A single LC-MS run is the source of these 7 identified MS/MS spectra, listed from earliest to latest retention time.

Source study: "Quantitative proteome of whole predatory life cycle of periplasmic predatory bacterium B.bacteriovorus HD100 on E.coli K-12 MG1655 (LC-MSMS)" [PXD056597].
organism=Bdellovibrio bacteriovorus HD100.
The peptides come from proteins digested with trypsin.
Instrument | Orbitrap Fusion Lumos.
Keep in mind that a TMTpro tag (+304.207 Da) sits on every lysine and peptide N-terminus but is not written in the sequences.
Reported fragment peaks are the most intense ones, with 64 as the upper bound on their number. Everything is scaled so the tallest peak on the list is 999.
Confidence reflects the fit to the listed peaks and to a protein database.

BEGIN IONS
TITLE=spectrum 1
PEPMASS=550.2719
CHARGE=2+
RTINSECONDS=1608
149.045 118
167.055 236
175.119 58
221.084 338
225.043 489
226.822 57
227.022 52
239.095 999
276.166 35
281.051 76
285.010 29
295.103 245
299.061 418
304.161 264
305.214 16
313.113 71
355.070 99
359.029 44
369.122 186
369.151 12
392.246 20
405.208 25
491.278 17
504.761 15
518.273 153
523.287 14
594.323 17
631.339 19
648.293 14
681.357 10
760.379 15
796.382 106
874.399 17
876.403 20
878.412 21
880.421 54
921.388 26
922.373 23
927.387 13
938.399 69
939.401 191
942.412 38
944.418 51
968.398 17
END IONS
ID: SMASDER
Reliability: highly likely
Monoisotopic mass: 1098.5300 Da
Mass error: -0.7 ppm
Ion assignments: y1 at 175.119; y2 at 304.161; tag ion at 305.214; b1 at 392.246; b2 at 523.287; b3 at 594.323; b4 at 681.357; b5 at 796.382

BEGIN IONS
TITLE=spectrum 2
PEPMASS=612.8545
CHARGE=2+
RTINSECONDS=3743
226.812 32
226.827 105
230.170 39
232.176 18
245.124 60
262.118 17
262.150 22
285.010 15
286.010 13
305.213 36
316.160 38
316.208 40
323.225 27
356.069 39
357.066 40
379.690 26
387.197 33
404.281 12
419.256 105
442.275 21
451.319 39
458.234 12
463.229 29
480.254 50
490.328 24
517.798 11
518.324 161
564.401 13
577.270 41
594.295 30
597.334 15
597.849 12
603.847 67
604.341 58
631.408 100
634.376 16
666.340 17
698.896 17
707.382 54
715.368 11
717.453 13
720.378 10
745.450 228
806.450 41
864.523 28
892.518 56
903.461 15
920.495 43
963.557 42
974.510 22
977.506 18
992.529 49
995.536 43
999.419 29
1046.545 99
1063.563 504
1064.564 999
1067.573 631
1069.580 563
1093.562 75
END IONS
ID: NVLNFASR
Reliability: almost certain
Monoisotopic mass: 1223.6947 Da
Mass error: -0.2 ppm
Ion assignments: y2-NH3 at 245.124; y2 at 262.150; tag ion at 305.213; y3-NH3 at 316.160; b1 at 419.256; y4-NH3 at 463.229; y4 at 480.254; a2 at 490.328; b2 at 518.324; y5-NH3 at 577.270; y5 at 594.295; parent-H2O++ at 603.847; parent-NH3++ at 604.341; b3 at 631.408; y6 at 707.382; a4 at 717.453; b4 at 745.450; y7 at 806.450; a5 at 864.523; b5 at 892.518; b6 at 963.557

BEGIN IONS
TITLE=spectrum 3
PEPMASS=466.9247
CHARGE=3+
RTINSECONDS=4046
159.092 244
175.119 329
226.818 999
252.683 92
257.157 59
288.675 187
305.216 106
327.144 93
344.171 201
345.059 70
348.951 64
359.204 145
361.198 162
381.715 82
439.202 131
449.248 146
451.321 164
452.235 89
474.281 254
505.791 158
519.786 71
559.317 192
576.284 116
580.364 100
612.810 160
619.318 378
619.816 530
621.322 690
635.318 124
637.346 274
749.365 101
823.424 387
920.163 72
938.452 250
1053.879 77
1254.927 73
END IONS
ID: RDWYIWR
Reliability: almost certain
Monoisotopic mass: 1397.7529 Da
Mass error: -0.4 ppm
Ion assignments: imm W at 159.092; y1 at 175.119; b2++ at 288.675; tag ion at 305.216; y2-NH3 at 344.171; y2 at 361.198; b3++ at 381.715; y3 at 474.281; b5++ at 519.786; b2-NH3 at 559.317; y4 at 637.346; y5 at 823.424; y6 at 938.452

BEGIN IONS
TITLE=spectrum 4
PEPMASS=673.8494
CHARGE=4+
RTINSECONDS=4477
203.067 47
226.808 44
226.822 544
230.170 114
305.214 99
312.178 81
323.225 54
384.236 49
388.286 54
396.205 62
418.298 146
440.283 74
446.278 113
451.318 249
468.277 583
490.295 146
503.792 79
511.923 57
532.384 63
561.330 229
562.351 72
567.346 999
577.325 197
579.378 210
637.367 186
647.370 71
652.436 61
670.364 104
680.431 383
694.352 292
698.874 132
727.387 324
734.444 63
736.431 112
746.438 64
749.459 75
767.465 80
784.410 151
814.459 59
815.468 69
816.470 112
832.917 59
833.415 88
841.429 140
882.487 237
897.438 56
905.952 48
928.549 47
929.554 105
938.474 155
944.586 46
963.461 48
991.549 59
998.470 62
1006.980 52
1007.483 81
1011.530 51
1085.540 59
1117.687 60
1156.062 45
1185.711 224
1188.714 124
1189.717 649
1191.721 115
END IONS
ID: YVLSDENNGGWFDKFHR
Reliability: almost certain
Monoisotopic mass: 2691.3691 Da
Mass error: -0.2 ppm
Ion assignments: int SD at 203.067; tag ion at 305.214; y2 at 312.178; a1 at 440.283; y4++ at 446.278; b1 at 468.277; y5++ at 503.792; b2 at 567.346; y6++ at 577.325; a3 at 652.436; y7++ at 670.364; b3 at 680.431; y8++ at 698.874; y9++ at 727.387; b4-H2O at 749.459; b4 at 767.465; y10++ at 784.410; y11-NH3++ at 832.917; y11-NH3++ iso1 at 833.415; y11++ at 841.429; b5 at 882.487; y12-NH3++ at 897.438; y12++ at 905.952; y13++ at 963.461; y14-NH3++ at 998.470; y14++ at 1006.980; y14++ iso1 at 1007.483; b6 at 1011.530

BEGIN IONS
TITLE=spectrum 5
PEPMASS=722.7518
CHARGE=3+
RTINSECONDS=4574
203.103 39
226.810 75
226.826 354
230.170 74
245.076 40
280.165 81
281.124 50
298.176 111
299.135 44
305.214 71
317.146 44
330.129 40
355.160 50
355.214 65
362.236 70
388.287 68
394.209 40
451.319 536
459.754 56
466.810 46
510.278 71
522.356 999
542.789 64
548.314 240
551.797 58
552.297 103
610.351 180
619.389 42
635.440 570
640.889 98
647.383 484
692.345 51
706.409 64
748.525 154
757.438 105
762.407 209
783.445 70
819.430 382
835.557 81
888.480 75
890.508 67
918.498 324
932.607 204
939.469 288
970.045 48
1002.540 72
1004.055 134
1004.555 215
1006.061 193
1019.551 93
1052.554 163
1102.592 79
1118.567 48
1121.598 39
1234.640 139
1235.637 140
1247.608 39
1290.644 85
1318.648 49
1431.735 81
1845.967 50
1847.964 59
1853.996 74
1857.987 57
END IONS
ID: GWVDGVTTNPSLIAK
Reliability: almost certain
Monoisotopic mass: 2165.2341 Da
Mass error: -0.3 ppm
Ion assignments: int TT at 203.103; int PSL-H2O at 280.165; int NPS-H2O at 281.124; int PSL at 298.176; int NPS at 299.135; tag ion at 305.214; int TTN at 317.146; b1 at 362.236; y1 at 451.319; y6++ at 466.810; y2 at 522.356; b2 at 548.314; a3 at 619.389; y3 at 635.440; b3 at 647.383; y4 at 748.525; b4 at 762.407; b5 at 819.430; y5 at 835.557; a6 at 890.508; b6 at 918.498; y6 at 932.607; b7 at 1019.551; b8-H2O at 1102.592; b9 at 1234.640; b9 iso1 at 1235.637

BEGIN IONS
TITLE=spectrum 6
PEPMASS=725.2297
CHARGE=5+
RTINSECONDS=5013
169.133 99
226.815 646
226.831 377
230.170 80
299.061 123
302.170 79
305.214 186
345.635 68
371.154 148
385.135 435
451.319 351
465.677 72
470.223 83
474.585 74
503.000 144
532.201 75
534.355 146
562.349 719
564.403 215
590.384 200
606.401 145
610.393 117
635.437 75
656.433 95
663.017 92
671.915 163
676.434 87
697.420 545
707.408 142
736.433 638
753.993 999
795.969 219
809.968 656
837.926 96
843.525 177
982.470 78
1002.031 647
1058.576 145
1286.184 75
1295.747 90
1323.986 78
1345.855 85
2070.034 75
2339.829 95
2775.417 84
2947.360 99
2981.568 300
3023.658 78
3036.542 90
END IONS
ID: ELLSKYEFPGDDIPVVKGSALK
Reliability: highly likely
Monoisotopic mass: 3621.1176 Da
Mass error: -1.5 ppm
Ion assignments: tag ion at 305.214; int PGDD at 385.135; y1 at 451.319; y9+++ at 503.000; y2 at 564.403; b5++ at 590.384; y6++ at 606.401; y3 at 635.437; b6++ at 671.915; int VKGS at 676.434; b7++ at 736.433; y9++ at 753.993; b8++ at 809.968; b12++ at 1002.031; b13++ at 1058.576

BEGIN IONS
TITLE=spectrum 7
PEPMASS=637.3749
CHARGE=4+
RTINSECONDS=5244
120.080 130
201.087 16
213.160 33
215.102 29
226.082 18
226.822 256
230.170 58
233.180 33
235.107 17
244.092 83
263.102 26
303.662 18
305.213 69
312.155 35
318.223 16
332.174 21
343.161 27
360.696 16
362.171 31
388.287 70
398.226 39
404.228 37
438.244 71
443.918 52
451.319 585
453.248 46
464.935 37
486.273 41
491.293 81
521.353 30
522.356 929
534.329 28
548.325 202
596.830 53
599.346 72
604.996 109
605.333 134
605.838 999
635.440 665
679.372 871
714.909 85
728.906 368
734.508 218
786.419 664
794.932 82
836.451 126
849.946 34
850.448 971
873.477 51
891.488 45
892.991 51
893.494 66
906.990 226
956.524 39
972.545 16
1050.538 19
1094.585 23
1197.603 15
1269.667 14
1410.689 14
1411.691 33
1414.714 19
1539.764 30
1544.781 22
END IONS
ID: WDGKDFVDQLVLAK
Reliability: almost certain
Monoisotopic mass: 2545.4726 Da
Mass error: -0.8 ppm
Ion assignments: imm F at 120.080; int LV at 213.160; int VD at 215.102; int DF-CO at 235.107; int DQ at 244.092; int DF at 263.102; tag ion at 305.213; y3++ at 318.223; int VDQ at 343.161; int DFV at 362.171; y1 at 451.319; b1 at 491.293; y2 at 522.356; b4++ at 548.325; b5-H2O++ at 596.830; b5++ at 605.838; y3 at 635.440; b6++ at 679.372; b7++ at 728.906; y4 at 734.508; b8++ at 786.419; b9++ at 850.448; b10++ at 906.990; b11++ at 956.524